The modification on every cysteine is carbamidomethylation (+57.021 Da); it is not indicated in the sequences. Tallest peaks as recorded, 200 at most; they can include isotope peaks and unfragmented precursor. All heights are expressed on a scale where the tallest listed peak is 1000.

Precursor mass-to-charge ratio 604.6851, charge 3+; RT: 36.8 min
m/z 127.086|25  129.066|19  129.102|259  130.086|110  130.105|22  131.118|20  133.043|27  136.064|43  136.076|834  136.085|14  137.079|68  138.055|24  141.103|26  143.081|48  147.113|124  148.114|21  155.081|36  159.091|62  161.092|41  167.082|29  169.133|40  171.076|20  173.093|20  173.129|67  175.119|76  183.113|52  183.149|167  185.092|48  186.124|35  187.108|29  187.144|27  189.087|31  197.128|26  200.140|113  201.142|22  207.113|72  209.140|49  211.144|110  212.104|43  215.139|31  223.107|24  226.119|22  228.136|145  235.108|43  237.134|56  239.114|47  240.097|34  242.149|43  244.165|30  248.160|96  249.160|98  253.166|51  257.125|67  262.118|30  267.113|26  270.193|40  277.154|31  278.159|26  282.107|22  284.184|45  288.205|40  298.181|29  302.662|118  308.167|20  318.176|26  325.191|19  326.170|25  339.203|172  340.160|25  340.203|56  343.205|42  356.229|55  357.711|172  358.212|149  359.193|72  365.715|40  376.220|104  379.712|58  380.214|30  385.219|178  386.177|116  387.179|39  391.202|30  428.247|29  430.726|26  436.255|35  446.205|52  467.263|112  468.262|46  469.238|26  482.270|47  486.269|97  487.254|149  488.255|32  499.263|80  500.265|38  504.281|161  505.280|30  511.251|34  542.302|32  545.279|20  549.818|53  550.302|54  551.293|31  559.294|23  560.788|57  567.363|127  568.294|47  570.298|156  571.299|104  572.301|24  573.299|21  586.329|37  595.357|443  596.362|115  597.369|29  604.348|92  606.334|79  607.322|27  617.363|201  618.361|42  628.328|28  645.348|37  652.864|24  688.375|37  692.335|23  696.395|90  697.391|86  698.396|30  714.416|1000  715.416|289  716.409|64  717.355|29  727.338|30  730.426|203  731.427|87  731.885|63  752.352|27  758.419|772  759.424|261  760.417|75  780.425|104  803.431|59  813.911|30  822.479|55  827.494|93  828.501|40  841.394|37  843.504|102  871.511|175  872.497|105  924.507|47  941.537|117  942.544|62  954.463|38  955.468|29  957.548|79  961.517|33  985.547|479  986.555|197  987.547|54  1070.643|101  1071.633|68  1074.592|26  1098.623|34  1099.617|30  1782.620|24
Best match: LRDPLYINLPLQQTK
Confidence: 99%
Matched intensity: 68%
Bond coverage: 13 of 14
Precursor neutral mass: 1811.033 Da
Stretches of unproven order: L1-R2
Annotated peaks:
y(1) 147.113
y(2) 248.160
y(3) 376.220
y(4) 504.281
y(5) 617.363
y(6) 714.416
y(6) 2+ 357.711
y(7) 827.494
y(8) 941.537
b(2) 270.193
b(3) 385.219
b(4) 482.270
b(5) 595.357
b(5) 2+ 298.181
b(6) 758.419
b(6) 2+ 379.712
b(7) 871.511
b(7) 2+ 436.255
b(8) 985.547
b(9) 1098.623
b(9) 2+ 549.818
y(1)-H2O 129.102
y(1)-NH3 130.086
y(3)-NH3 359.193
y(4)-H2O 486.269
y(4)-NH3 487.254
y(6)-H2O 696.395
y(8)-NH3 924.507
b(2)-NH3 253.166
b(2)-NH3 2+ 127.086
a(5) 567.363
a(6) 730.426
a(7) 843.504
a(8) 957.548
a(9) 1070.643
internal PL-CO 183.149
internal IN-CO 200.140
internal PL 211.144
internal IN 228.136
internal LQ 242.149
internal LY-CO 249.160
internal QQ 257.125
internal LY 277.154
internal DPL 326.170
internal PLQ 339.203
internal PLQQ 467.263
imm. Y 136.076
y(1)-H2O isotope 130.105
imm. Y isotope 137.079
y(1) isotope 148.114
internal IN-CO isotope 201.142
y(6) 2+ isotope 358.212
b(6) 2+ isotope 380.214
internal PLQQ isotope 468.262
y(4)-NH3 isotope 488.255
y(4) isotope 505.280
b(5) isotope 596.362
b(5) 2nd isotope 597.369
y(5) isotope 618.361
y(6) isotope 715.416
a(6) isotope 731.427
b(6) isotope 759.424
y(7) isotope 828.501
y(8) isotope 942.544
b(8) isotope 986.555
b(9) isotope 1099.617

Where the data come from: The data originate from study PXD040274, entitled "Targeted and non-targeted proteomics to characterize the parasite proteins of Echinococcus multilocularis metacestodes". The sample was sourced from Echinococcus multilocularis. Vesicle tissue lysed in 8 M urea, reduced, alkylated, short SDS-PAGE, lane cut into five slices, in-gel trypsin digestion; nanoLC C18 40-min gradient on Q Exactive, data-dependent top-10 label-free acquisition. Sample conditions: material: metacestode vesicle tissue; method: nanoLC C18, Q Exactive, data-dependent label-free. Digestion protease: trypsin. Peptide fragmentation: HCD.